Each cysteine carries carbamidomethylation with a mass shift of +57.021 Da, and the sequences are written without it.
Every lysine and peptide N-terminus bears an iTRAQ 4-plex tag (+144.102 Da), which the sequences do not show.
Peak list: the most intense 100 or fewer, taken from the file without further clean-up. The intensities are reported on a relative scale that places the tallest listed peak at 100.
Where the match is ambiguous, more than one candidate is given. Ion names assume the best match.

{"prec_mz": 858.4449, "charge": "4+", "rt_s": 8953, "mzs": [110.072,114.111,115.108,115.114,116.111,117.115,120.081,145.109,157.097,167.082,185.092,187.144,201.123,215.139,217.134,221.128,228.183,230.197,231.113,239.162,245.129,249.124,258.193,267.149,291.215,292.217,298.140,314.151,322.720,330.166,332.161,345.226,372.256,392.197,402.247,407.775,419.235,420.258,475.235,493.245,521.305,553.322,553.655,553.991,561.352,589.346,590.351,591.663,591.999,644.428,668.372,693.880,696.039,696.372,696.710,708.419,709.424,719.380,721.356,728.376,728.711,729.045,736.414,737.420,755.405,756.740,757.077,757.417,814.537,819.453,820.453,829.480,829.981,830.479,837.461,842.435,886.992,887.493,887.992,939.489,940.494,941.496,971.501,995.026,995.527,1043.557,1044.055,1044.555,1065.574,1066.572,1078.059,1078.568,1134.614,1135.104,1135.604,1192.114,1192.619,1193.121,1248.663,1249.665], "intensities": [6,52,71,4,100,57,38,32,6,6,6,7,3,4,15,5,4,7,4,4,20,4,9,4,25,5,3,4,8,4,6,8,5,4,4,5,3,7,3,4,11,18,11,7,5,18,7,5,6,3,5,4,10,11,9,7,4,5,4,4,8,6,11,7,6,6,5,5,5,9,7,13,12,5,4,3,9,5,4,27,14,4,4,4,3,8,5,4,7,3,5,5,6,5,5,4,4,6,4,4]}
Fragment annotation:
- y1, 291.215
- y2, 420.258
- y3, 521.305
- y4, 668.372
- y5, 755.405
- y6, 842.435
- y7, 939.489
- y11++, 829.480
- y11+++, 553.322
- y12++, 886.992
- y12+++, 591.663
- y14++, 995.026
- y15++, 1043.557
- y15+++, 696.039
- b1, 258.193
- b2, 345.226
- b4, 589.346
- b5, 736.414
- b6, 837.461
- b8, 1065.574
- y2-H2O, 402.247
- y16-H3PO4++, 1078.059
- y17-H3PO4++, 1134.614
- y18-H3PO4++, 1192.114
- y19-H3PO4++, 1248.663
- b6-H2O, 819.453
- a1, 230.197
- a4, 561.352
- a5, 708.419
- SP-CO internal, 157.097
- SP-H2O internal, 167.082
- SP internal, 185.092
- TL-CO internal, 187.144
- TL internal, 215.139
- PF-CO internal, 217.134
- FT-CO internal, 221.128
- FT-H2O internal, 231.113
- PF internal, 245.129
- FT internal, 249.124
- SPF-H2O internal, 314.151
- TLD internal, 330.166
- SPF internal, 332.161
- PFF internal, 392.197
- PFFT internal, 493.245
- PFFTLD internal, 721.356
- imm(F), 120.081
- whole tag, 145.109
- tag reporter, 114.111
- tag reporter, 115.108
- tag reporter, 115.114
- tag reporter, 116.111
- tag reporter, 117.115
- y1 iso1, 292.217
- y11+++ iso1, 553.655
- y11+++ iso2, 553.991
- b4 iso1, 590.351
- y12+++ iso1, 591.999
- y15+++ iso1, 696.372
- y15+++ iso2, 696.710
- a5 iso1, 709.424
- b5 iso1, 737.420
- b6-H2O iso1, 820.453
- y11++ iso1, 829.981
- y11++ iso2, 830.479
- y12++ iso1, 887.493
- y12++ iso2, 887.992
- y7 iso1, 940.494
- y7 iso2, 941.496
- y14++ iso1, 995.527
- y15++ iso1, 1044.055
- y15++ iso2, 1044.555
- b8 iso1, 1066.572
- y16-H3PO4++ iso1, 1078.568
- y18-H3PO4++ iso1, 1192.619
- y18-H3PO4++ iso2, 1193.121
Candidate: LSPFFTLDLS(+79.97)PTDDKSSKPSSFTEK [0.99]
Formula: C141[13C]12H241N32[15N]4O50P
Precursor error: +1.8 ppm
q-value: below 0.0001
Protein: Rho GTPase-activating protein 32 (Arhgap32, Q811P8)
Position in protein: 862-886
Taxon: Mus musculus
Precursor neutral mass: 3429.750 Da

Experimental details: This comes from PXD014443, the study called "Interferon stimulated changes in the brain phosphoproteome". The sample originates from Mus musculus. Experimental condition: material: primary astrocytes; extract: singly phosphorylated peptides; fraction: 2. Proteins were cut into peptides with trypsin. What were the spectra measured on? Q Exactive.